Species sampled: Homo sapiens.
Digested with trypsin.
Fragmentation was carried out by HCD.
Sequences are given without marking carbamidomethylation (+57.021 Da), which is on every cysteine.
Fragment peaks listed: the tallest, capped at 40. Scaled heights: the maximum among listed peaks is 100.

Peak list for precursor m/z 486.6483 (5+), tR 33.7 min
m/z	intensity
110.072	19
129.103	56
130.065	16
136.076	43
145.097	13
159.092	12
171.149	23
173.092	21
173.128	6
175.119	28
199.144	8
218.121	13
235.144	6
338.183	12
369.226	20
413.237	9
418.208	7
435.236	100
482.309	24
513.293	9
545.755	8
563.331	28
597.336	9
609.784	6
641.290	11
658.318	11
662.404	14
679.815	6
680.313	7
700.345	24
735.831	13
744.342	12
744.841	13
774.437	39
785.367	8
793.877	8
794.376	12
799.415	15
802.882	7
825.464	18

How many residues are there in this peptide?
Residue count: 19.

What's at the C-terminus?
Arginine, R.

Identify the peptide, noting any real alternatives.
KREEDGHTHQWTVYVKPYR, probability 99%

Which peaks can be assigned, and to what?
110.072	H immonium
136.076	Y immonium
159.092	W immonium
175.119	y1
218.121	y3++
338.183	y2
413.237	y6++
418.208	y3-NH3
435.236	y3
513.293	y8++
545.755	b9++
563.331	y4
609.784	b10++
641.290	b5-NH3
658.318	b5
662.404	y5
744.342	b12-H2O++
744.841	b12-NH3++
793.877	b13-H2O++
794.376	b13-NH3++
802.882	b13++
825.464	y6

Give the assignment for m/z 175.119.
The ion y1 accounts for m/z 175.119: the last residue (R), charge 1+.